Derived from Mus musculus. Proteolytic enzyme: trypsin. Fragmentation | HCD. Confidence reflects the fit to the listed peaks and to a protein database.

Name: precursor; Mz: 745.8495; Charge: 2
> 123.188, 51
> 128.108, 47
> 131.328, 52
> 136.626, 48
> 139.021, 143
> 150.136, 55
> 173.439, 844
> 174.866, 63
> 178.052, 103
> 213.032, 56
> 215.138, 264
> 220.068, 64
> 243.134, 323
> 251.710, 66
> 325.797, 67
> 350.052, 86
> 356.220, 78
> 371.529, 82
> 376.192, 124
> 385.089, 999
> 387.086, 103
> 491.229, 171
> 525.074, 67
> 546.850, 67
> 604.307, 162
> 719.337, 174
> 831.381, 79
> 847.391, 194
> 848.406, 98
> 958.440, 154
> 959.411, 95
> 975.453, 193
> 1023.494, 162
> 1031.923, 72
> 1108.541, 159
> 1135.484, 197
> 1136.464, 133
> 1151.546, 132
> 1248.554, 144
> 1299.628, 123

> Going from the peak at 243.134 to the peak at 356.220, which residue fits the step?
For a gap of 113.086, the match is leucine or isoleucine (L/I), with residue mass 113.084.

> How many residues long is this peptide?
Peptide length = 12 residues.

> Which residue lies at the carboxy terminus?
That is arginine (R).

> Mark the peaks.
376.192 y3 +NSR; 491.229 y4 +D; 604.307 y5 +I; 719.337 y6 +D; 847.391 y7 +Q; 975.453 y8 +Q; 1135.484 y9 +C(+57.02); 1248.554 y10 +L; 243.134 b2 +LE; 356.220 b3 +L; 958.440 y8-NH3; 215.138 a2

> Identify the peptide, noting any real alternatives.
1. LELC(+57.02)QQDIDNSR (0.99)

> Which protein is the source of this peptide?
Coiled-coil domain-containing protein 18 (Ccdc18, Q640L5), residues 381 to 392.

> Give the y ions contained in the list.
y3, y4, y5, y6, y7, y8, y9 and y10.

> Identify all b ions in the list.
b2 and b3.